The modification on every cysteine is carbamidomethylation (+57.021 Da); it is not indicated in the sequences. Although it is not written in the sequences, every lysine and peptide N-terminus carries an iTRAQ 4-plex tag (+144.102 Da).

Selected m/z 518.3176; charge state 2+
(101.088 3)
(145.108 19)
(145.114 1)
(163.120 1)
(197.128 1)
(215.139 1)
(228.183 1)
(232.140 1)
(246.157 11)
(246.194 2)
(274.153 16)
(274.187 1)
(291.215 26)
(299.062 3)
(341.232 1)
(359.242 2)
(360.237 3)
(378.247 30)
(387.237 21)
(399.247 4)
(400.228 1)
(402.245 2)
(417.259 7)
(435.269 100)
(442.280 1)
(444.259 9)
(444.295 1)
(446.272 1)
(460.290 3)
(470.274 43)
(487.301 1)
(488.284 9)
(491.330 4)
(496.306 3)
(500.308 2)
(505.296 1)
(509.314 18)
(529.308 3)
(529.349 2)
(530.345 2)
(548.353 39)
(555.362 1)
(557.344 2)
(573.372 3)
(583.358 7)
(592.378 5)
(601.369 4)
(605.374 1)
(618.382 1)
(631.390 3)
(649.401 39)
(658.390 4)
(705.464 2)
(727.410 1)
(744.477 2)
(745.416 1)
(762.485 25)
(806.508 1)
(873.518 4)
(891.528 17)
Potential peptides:
- ELTIGSK (confidence 98%)
Mods: only the fixed ones | Calculated monoisotopic mass: 1034.6215 Da | Backbone bonds with an ion: 6 of 6 | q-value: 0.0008 | Neutral mass: 1034.621 Da
Identified fragments:
y3	435.269
b3-H2O	470.274
y5	649.401
y4	548.353
y2	378.247
y1	291.215
y6	762.485
b2	387.237
whole tag	145.108
precursor-H2O^2	509.314
b1	274.153
a1	246.157
b3	488.284
b4-H2O	583.358
y3-H2O	417.259
b4	601.369
b5	658.390
y2-H2O	360.237
y5-H2O	631.390
a3	460.290
a4	573.372
y4-H2O	530.345
y6-H2O	744.477
a2	359.242
b6-H2O	727.410
b6	745.416
LT internal	215.139
y1-NH3	274.187
LT-H2O internal	197.128

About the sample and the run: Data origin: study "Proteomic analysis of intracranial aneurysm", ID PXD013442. Sample source (organism): Homo sapiens. Sample details: material: brain vessel tissue; groups in itraq mix: control and three intracranial aneurysm subgroups (pooled). The peptides come from proteins digested with trypsin. The mass spectrometer used was LTQ Orbitrap, with HCD as the fragmentation method.